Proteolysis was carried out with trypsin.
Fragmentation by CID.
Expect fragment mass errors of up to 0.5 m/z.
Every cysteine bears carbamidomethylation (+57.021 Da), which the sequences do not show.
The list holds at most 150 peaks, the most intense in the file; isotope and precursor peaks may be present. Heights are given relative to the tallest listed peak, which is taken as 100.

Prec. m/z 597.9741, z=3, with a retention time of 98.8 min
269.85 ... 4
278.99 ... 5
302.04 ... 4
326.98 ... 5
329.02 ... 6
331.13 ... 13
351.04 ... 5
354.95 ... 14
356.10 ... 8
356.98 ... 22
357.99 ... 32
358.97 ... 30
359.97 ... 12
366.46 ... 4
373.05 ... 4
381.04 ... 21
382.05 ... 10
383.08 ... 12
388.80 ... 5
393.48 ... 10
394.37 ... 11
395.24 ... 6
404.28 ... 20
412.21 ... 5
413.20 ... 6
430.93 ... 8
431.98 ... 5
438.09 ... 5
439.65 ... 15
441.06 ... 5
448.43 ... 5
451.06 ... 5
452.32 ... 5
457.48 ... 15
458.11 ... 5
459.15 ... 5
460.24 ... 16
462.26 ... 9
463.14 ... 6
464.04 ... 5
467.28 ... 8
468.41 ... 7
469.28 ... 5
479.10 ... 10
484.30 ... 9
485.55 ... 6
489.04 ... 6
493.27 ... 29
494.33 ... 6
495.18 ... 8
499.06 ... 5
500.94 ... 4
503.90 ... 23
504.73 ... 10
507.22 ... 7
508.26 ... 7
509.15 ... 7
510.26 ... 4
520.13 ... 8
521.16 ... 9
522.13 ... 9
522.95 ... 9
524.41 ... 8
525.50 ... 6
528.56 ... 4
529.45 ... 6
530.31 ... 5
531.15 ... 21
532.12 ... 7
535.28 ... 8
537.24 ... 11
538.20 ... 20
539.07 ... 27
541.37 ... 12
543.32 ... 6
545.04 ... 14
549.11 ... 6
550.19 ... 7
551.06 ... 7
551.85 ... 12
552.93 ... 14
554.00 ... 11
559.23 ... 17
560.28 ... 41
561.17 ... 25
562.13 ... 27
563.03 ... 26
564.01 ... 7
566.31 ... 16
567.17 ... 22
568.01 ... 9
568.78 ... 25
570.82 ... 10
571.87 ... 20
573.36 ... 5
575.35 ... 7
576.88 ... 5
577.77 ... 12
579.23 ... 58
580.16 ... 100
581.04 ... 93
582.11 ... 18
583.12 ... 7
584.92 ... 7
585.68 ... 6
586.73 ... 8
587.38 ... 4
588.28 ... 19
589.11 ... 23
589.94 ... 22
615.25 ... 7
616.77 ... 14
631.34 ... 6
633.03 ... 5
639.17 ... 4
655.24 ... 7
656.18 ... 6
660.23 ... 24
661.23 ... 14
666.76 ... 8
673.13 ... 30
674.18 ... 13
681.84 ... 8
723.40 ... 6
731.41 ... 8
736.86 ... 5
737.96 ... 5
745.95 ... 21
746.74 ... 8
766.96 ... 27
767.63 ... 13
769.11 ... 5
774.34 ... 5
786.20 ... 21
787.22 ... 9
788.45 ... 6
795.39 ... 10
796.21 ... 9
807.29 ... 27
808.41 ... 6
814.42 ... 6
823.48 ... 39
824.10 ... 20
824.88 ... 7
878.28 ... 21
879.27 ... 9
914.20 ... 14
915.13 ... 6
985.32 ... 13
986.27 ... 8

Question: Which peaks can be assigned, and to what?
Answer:
302.04  b3
331.13  y3
439.65  y8²⁺
460.24  y4
493.27  b9²⁺
503.90  y9²⁺
531.15  y5
560.28  y10²⁺
616.77  y11²⁺
660.23  y6
661.23  y6 isotope
666.76  b12²⁺
673.13  b6
674.18  b6 isotope
745.95  y13²⁺
766.96  b14²⁺
795.39  y14²⁺
807.29  y7
808.41  y7 isotope
823.48  b15²⁺
878.28  y8
879.27  y8 isotope
985.32  b9
986.27  b9 isotope

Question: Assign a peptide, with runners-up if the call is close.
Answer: DSVEEIIQAFEAEALK
P(correct): 99%
Also possible: n/a

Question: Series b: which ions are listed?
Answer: b3, b6, b9, b12, b14 and b15.

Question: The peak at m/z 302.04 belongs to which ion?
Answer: Peak at m/z 302.04, assigned b3: the first 3 residues (DSV), charge 1+.

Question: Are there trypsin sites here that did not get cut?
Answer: No.

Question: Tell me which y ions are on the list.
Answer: y3, y4, y5, y6, y7, y8, y9, y10, y11, y13 and y14.